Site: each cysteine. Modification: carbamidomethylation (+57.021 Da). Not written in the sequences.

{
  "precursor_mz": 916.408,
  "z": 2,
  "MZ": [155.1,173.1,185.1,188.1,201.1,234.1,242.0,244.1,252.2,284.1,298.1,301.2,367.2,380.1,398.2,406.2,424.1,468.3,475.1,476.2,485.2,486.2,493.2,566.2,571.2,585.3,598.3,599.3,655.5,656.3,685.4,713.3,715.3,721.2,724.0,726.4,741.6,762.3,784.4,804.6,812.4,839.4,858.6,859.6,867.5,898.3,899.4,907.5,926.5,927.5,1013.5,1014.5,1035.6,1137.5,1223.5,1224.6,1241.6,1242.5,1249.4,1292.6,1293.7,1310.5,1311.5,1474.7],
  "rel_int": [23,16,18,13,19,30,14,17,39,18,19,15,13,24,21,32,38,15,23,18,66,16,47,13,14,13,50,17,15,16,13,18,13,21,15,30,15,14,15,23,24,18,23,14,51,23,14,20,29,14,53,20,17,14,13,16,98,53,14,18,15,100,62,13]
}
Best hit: DGDK[Label:13C(6)15N(2)]S[Phospho]PMSSLQISNEK[Label:13C(6)15N(2)] - 0.99
Modifications: a heavy SILAC label on K4, phosphorylation on S5 and a heavy SILAC label on K16
Formula: C58[13C]12H119N16[15N]4O32PS
Share of listed intensity explained: 60%
Cleavages seen: 11 of 15
From protein: Death domain-associated protein 6 (DAXX, Q9UER7)
Order not fixed by the main ion series: D1-G2, D3-K4, P6-M7, E15-K16
Labelled peaks: [(155.1, "y1 or b2-H2O"), (173.1, "b2"), (284.1, "y2"), (380.1, "y3-H2O"), (398.2, "y3"), (406.2, "b4-H2O"), (424.1, "b4"), (485.2, "y4"), (486.2, "y4 M+1"), (493.2, "b5-H3PO4"), (598.3, "y5"), (599.3, "y5 M+1"), (721.2, "b7-H3PO4"), (724.0, "y13-H3PO4++"), (726.4, "y6"), (839.4, "y7"), (867.5, "precursor-H3PO4++"), (907.5, "precursor-H2O++"), (926.5, "y8"), (927.5, "y8 M+1"), (1013.5, "y9"), (1014.5, "y9 M+1"), (1223.5, "y11-H2O"), (1241.6, "y11"), (1242.5, "y11 M+1"), (1310.5, "y12-H3PO4"), (1311.5, "y12-H3PO4 M+1")]

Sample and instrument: Source species: Homo sapiens. Spectra were acquired on Orbitrap Fusion. The fragment scans are low resolution (about ±0.5 m/z).